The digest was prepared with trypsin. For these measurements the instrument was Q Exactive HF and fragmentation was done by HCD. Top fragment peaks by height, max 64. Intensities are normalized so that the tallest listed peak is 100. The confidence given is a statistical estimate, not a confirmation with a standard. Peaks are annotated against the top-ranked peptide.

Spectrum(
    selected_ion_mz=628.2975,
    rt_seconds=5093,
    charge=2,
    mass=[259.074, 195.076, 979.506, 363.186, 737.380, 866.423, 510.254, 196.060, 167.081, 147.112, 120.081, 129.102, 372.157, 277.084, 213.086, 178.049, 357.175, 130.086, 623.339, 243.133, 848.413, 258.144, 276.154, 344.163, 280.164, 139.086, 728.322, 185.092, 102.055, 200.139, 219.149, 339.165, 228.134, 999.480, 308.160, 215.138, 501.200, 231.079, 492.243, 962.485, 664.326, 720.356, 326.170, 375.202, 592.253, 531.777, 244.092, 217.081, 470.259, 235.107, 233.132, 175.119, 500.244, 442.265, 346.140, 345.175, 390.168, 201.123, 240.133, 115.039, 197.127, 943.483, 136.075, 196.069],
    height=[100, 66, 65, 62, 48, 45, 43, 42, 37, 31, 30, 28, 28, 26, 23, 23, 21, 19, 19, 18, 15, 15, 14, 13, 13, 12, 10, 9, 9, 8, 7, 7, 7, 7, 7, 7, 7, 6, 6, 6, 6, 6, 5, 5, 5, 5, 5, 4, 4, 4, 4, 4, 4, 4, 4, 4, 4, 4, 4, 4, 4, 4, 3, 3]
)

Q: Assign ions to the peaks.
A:
| m/z | ion |
|---|---|
| 147.112 | y1 |
| 276.154 | y2 |
| 363.186 | y3 |
| 510.254 | y4 |
| 623.339 | y5 |
| 737.380 | y6 |
| 866.423 | y7 |
| 979.506 | y8 |
| 277.084 | b2 |
| 390.168 | b3 |
| 129.102 | y1-18 |
| 130.086 | y1-17 |
| 258.144 | y2-18 |
| 345.175 | y3-18 |
| 492.243 | y4-18 |
| 720.356 | y6-17 |
| 848.413 | y7-18 |
| 962.485 | y8-17 |
| 213.086 | b2-64 |
| 259.074 | b2-18 |
| 326.170 | b3-64 |
| 372.157 | b3-18 |
| 501.200 | b4-18 |
| 728.322 | b6-18 |
| 102.055 | a1 |
| 200.139 | internal NL-28 |
| 215.138 | internal LE-28 |
| 217.081 | internal SE |
| 228.134 | internal NL |
| 235.107 | internal FS |
| 243.133 | internal LE |
| 244.092 | internal EN |
| 339.165 | internal LEN-18 |
| 357.175 | internal LEN |
| 375.202 | internal NLF |
| 470.259 | internal LENL |
| 120.081 | imm F |

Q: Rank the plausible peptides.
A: EM(+15.99)LENLFSEK
Estimated confidence: near certain

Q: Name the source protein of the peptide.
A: Small ribosomal subunit protein cS22 (PSRP2, Q8VYM4, Arabidopsis thaliana), residues 191 to 200 (shared; other genes: 2).

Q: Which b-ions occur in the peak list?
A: b2 and b3.